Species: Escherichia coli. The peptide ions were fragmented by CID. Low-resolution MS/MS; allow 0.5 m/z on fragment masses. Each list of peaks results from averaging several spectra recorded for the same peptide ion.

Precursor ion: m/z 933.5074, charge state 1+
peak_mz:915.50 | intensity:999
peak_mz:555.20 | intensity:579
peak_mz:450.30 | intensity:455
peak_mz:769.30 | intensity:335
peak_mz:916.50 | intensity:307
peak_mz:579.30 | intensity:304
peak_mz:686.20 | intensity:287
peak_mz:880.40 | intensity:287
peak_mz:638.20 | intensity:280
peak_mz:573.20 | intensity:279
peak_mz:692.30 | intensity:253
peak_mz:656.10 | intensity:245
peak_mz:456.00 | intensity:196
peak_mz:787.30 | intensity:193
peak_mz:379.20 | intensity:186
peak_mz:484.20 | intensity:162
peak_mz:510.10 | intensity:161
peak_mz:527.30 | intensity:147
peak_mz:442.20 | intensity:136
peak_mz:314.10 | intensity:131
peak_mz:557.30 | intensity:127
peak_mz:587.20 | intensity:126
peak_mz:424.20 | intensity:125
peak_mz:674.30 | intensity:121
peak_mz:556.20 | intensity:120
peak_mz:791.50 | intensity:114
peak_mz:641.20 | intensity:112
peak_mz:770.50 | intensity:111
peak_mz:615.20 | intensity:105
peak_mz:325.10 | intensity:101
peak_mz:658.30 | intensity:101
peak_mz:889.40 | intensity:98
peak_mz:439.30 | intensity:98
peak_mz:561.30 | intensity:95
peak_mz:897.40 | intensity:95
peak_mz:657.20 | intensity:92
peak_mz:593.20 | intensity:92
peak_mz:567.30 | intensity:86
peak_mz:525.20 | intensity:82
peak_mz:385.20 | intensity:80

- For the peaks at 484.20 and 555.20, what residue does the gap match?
  Taking the difference yields 71.00, in agreement with alanine (A), residue mass 71.04.

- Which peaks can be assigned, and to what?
  y3 +MTK 379.20; y4 +A 450.30; y5 +E 579.30; y6 +I 692.30; y7 +V 791.50; b5 484.20; b6 +A 555.20; b7 +M 686.20; b8 +T 787.30; y5-H2O 561.30; y6-H2O 674.30; b8-H2O 769.30; a6 527.30; a7 658.30; precursor-H2O 915.50; b6 isotope 556.20

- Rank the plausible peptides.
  {"AAVIEAMTK": "confident"}

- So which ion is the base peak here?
  What appears at m/z 915.50 is precursor-H2O, namely the whole peptide after loss of water.

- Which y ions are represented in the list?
  y3, y4, y5, y6 and y7.

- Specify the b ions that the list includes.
  b5, b6, b7 and b8.